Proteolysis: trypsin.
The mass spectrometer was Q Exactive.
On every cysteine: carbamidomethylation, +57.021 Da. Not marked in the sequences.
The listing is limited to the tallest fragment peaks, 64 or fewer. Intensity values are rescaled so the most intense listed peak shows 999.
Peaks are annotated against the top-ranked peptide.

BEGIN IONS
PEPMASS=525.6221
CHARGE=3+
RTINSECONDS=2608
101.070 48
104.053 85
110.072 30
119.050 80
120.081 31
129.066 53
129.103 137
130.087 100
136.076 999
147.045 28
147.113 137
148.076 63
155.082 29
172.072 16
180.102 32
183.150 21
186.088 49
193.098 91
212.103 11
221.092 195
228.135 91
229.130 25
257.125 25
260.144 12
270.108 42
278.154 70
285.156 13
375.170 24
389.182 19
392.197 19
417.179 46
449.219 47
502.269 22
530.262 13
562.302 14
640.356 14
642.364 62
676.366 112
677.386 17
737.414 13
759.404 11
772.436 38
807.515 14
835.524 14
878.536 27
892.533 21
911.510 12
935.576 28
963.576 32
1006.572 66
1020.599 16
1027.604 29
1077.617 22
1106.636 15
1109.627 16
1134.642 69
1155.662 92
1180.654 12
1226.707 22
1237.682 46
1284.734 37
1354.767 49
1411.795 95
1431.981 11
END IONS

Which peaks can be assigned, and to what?
147.11 → y(1)+
278.15 → y(2)+
392.20 → y(3)+
449.22 → y(4)+
562.30 → y(5)+
772.44 → y(7)+
1027.60 → y(9)+
1155.66 → y(11)+
1226.71 → y(12)+
642.36 → y(13)++
1354.77 → y(14)+
1411.80 → y(15)+
221.09 → b(2)+
129.10 → y(1)-H2O+
130.09 → y(1)-NH3+
260.14 → y(2)-H2O+
375.17 → y(3)-NH3+
911.51 → y(8)-NH3+
1109.63 → b(12)-NH3+
640.36 → b(14)-H2O++
193.10 → a(2)+
101.07 → internal GA-CO
129.07 → internal GA
172.07 → internal GN
186.09 → internal GAG
228.14 → internal GAV
257.13 → internal GAGA
285.16 → internal IGN
104.05 → imm M
136.08 → imm Y

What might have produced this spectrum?
YGAGAGAVRPIIGNMK
Confidence: near certain

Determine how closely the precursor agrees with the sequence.
The error is +2.9 ppm relative to the theoretical m/z of 525.6206.

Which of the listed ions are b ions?
b2.

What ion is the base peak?
The signal at m/z 136.076 is annotated imm Y: the immonium ion of tyrosine.

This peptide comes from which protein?
8-amino-7-ketopelargonate synthase (HMPREF9195_00876, A0AA87NRD8, Treponema medium), residues 72 to 87 (other genes whose proteins hold it: 1).